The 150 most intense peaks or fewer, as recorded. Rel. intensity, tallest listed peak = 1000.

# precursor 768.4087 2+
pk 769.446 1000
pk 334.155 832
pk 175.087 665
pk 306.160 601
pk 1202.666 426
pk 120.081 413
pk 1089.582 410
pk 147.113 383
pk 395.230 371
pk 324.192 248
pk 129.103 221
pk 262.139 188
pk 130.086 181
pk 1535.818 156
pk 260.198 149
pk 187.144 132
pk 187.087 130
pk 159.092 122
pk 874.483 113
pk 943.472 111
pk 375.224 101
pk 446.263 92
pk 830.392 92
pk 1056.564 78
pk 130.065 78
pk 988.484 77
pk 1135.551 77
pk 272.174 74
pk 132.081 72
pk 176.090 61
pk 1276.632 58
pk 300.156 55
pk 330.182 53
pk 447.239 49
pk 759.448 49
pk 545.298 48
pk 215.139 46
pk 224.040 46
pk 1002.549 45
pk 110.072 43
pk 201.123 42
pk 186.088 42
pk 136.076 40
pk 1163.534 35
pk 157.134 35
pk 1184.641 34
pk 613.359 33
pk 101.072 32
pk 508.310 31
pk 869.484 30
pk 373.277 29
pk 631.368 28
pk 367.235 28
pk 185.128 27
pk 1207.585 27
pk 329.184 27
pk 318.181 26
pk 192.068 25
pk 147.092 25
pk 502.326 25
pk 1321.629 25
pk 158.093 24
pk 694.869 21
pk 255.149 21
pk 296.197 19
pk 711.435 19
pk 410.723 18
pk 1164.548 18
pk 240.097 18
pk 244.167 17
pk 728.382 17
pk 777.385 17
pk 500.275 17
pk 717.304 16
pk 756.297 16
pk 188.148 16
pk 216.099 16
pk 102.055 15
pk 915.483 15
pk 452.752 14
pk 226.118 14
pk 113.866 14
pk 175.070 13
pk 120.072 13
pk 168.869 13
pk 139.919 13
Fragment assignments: 334.155 b2 | 306.160 a2 | 1202.666 y10 | 120.081 imm. F | 1089.582 y9 | 147.113 y1 | 129.103 y1-H2O | 130.086 y1-NH3 | 1535.818 precursor | 260.198 y2 | 159.092 imm. W | 874.483 y7 | 1135.551 a9 | 1276.632 b10 | 447.239 b3 | 545.298 y9(2+) | 1002.549 y8 | 201.123 internal LS | 1163.534 b9 | 1184.641 y10-H2O | 613.359 y5-H2O | 101.072 imm. Q | 373.277 y3 | 631.368 y5 | 329.184 internal LSQ | 502.326 y4 | 694.869 y11(2+) | 500.275 internal KEEL | 216.099 internal SQ | 102.055 imm. E
Putative peptide: FWLSQDKEELLK
Probability correct: 99%
Bonds covered: 10 of 11 | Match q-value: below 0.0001 | Protein match: S-ribosylhomocysteine lyase (luxS, O34667) | Position in protein: 143-154 | Species: Bacillus subtilis | Neutral mass: 1534.803 Da

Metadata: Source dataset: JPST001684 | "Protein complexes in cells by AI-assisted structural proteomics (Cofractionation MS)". Species sampled: Bacillus subtilis subsp. subtilis str. 168. Recorded for this sample: strain: 168. The proteins had been digested by trypsin. Mass spectrometer used: Q Exactive.